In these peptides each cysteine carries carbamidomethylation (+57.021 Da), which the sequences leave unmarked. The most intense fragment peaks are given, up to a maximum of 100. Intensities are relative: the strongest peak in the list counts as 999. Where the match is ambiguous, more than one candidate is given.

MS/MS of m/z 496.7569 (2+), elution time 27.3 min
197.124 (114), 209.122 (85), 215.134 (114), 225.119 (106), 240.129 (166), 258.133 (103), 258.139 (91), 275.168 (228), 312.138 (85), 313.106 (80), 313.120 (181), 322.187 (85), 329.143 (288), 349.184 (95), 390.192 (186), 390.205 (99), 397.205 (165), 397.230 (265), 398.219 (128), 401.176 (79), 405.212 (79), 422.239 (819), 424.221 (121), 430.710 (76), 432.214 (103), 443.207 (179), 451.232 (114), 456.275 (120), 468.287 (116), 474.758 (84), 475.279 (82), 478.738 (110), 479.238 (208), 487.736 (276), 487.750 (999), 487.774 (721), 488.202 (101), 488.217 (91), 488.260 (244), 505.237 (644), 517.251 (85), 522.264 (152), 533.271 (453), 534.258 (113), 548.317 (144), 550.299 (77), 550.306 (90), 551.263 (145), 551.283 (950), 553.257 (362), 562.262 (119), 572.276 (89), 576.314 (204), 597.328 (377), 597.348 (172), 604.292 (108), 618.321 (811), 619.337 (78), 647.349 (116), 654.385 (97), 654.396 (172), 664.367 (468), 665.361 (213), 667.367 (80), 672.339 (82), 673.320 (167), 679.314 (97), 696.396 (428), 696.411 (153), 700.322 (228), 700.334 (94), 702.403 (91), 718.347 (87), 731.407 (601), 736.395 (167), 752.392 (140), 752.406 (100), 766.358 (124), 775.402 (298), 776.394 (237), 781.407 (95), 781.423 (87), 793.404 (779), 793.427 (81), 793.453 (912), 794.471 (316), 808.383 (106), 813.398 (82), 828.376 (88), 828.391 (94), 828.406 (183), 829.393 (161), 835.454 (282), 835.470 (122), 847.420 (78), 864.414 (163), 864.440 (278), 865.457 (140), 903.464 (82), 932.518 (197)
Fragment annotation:
  275.168 y2 +QK
  422.239 y3 +F
  551.283 y4 +E
  664.367 y5 +I
  793.404 y6 +E
  397.205 y6^2+
  864.440 y7 +A
  329.143 b3 +QAE
  718.347 b6 +IEF
  258.139 y2-NH3
  405.212 y3-NH3
  533.271 y4-H2O
  534.258 y4-NH3
  647.349 y5-NH3
  775.402 y6-H2O
  776.394 y6-NH3
  847.420 y7-NH3
  424.221 b4-H2O
  553.257 b5-H2O
  700.334 b6-H2O
  828.391 b7-H2O
  487.750 p-H2O^2+
Top hit: QAEIEFQK 99%
Modified residues: none
Formula: C44H69N11O15
Bonds covered: 6 of 7
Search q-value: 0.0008
Protein: Tetratricopeptide repeat protein (NEF87_004034, A0ABY6HYW2)
Protein's organism: Candidatus Lokiarchaeum
Precursor neutral mass: 991.499 Da

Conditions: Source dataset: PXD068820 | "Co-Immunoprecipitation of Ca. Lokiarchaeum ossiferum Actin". The sample analysed here came from Candidatus Lokiarchaeum ossiferum. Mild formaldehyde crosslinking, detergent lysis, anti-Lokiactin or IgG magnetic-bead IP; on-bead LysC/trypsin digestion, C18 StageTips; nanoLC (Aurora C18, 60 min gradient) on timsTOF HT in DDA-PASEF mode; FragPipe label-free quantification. The sample: material: formaldehyde-crosslinked cell lysate; treatment: anti-Lokiactin antibody pull-down; extract: immunoprecipitation, on-bead digest. Proteolysis was carried out with trypsin. The experiment used timsTOF HT as its mass spectrometer.